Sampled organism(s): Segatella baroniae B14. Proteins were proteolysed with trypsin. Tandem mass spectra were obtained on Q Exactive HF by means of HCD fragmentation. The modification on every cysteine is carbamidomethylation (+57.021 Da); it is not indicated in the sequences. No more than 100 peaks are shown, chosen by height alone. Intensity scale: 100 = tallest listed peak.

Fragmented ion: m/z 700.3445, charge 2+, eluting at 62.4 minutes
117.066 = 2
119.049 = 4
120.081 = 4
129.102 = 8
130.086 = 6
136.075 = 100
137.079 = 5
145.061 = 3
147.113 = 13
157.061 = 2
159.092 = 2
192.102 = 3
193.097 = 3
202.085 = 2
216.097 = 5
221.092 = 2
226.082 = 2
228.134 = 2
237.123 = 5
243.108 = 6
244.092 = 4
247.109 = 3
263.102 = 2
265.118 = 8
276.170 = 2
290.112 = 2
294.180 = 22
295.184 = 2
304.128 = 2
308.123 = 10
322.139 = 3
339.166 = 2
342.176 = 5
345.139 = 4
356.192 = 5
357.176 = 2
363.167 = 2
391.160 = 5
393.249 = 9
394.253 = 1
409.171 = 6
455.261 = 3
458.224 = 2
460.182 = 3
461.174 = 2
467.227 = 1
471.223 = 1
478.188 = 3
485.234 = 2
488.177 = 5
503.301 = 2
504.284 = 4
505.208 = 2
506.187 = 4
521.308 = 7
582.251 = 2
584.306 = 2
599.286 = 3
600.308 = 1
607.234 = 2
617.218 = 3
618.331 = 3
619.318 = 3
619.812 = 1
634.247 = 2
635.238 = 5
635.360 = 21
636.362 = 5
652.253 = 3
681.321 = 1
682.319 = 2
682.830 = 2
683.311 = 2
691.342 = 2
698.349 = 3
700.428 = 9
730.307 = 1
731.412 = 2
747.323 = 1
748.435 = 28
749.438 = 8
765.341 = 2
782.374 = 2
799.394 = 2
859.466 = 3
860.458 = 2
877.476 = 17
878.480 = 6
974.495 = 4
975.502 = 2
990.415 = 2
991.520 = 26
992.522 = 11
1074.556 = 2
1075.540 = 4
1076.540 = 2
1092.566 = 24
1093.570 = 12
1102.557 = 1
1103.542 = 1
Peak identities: y(1) 147.113; y(2) 294.180; y(3) 393.249; y(4) 521.308; y(6) 748.435; y(7) 877.476; y(8) 991.520; y(9) 1092.566; b(2) 145.061; b(3) 308.123; b(4) 409.171; b(6) 652.253; b(7) 765.341; y(1)-H2O 129.102; y(1)-NH3 130.086; y(2)-H2O 276.170; y(4)-H2O 503.301; y(4)-NH3 504.284; y(6)-NH3 731.412; y(7)-H2O 859.466; y(7)-NH3 860.458; y(8)-NH3 974.495; y(9)-H2O 1074.556; y(9)-NH3 1075.540; y(10)-H2O 2+ 619.318; y(10)-NH3 2+ 619.812; b(3)-H2O 290.112; b(4)-H2O 391.160; b(5)-H2O 505.208; b(5)-NH3 506.187; b(6)-H2O 634.247; b(7)-H2O 747.323; b(9)-NH3 990.415; a(2) 117.066; parent-H2O 2+ 691.342; internal GY-CO 193.097; internal TN 216.097; internal GY 221.092; internal NE-H2O 226.082; internal LN 228.134; internal YT-CO 237.123; internal NQ 243.108; internal NE 244.092; internal YT-H2O 247.109; internal YT 265.118; internal GYT-H2O 304.128; internal GYT 322.139; internal NEL-H2O 339.166; internal NQV 342.176; internal TNE 345.139; internal LNQ 356.192; internal NEL 357.176; internal LNQV 455.261; internal TNEL 458.224; internal NELN 471.223; internal ELNQ 485.234; Imm-F 120.081; Imm-Y 136.075; Imm-Y isotope 137.079; y(2) isotope 295.184; y(3) isotope 394.253; y(6) isotope 749.438; y(7) isotope 878.480; y(8)-NH3 isotope 975.502; y(8) isotope 992.522; y(9)-NH3 isotope 1076.540; y(9) isotope 1093.570
Candidate sequences:
#1 SGYTNELNQVFK	near certain
Modifications: none
Mass error: -2.5 ppm
Taxon: Segatella baroniae
Order not shown by the fragments: S1-G2